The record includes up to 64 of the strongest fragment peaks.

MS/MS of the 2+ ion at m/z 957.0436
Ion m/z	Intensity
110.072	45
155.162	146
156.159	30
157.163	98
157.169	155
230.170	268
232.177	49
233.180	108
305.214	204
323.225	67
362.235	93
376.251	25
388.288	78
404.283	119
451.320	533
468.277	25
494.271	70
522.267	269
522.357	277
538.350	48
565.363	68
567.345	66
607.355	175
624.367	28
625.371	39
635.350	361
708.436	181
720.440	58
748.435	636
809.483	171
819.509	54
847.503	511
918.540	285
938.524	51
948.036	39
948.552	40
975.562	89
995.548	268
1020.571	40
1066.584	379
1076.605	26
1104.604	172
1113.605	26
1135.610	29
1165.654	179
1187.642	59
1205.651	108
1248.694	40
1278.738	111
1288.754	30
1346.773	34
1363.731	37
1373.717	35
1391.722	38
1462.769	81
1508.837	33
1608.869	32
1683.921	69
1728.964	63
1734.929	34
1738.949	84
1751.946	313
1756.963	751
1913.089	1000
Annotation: y1 451.320, y2 522.357, y3 708.436, y4 809.483, y5 938.524, y6 995.548, y7 1066.584, y8 1165.654, y9 1278.738, b1 362.235, b2 522.267, b3 635.350, b4 748.435, b5 847.503, b6 918.540, b7 975.562, b8 1104.604, b9 1205.651, b10 1391.722, b11 1462.769, b9-H2O 1187.642, b10-H2O 1373.717, a2 494.271, a3 607.355, a4 720.440, a5 819.509, a8 1076.605, a10 1363.731, prec-H2O++ 948.036, prec 1913.089, cleaved tag 305.214
Best match: [TMTpro]-GC[Carbamidomethyl]ILVAGETWAK[TMTpro], probability 99%
Formula: C74[13C]14H143N17[15N]4O23S
Theoretical neutral mass: 1912.0737 Da
Precursor error: -0.6 ppm
Explained intensity: 68%
Protein match: Translation initiation factor IF-2, mitochondrial (MTIF2, A0A9F2QZY4)
Protein positions: 177-188
Species: Python bivittatus
Residues the ladder does not order: none

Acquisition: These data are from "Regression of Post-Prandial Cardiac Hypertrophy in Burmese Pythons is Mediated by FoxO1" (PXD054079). Species sampled: Python bivittatus. Sample conditions: material: heart ventricle tissue; mixed: pooled feeding timepoints (TMT multiplex). Protease for the digest: trypsin. Measured on Q Exactive HF-X. The peak lists were processed by MaxQuant, which moves fragments of known charge to their 1+ m/z.